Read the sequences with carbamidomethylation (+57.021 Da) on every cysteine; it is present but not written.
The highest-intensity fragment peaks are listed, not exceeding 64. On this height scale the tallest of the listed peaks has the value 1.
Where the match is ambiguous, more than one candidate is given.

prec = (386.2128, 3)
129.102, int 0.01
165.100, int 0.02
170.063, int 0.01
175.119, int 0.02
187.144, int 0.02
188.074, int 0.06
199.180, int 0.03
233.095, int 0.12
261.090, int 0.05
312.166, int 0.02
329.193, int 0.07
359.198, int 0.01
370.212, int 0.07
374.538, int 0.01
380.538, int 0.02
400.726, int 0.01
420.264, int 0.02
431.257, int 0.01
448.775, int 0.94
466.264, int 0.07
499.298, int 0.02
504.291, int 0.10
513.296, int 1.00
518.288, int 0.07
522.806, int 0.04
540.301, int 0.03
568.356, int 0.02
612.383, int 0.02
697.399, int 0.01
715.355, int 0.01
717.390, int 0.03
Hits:
1. MEGARLGLPGR | 0.99
Formula: C48H85N17O14S | Error: -1.5 ppm | Intensity explained: 82%
Labelled peaks: 513.296 [y10++], 448.775 [y9++], 233.095 [a2], 504.291 [y10-H2O++], 329.193 [y3], 261.090 [b2], 499.298 [y5], 165.100 [y3++], 312.166 [y3-NH3], 175.119 [y1], 380.538 [precursor-NH3+++], 612.383 [y6], 420.264 [y8++], 715.355 [b7]

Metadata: Precursor fragmentation: HCD. No biological sample was used; the peptides were synthesised.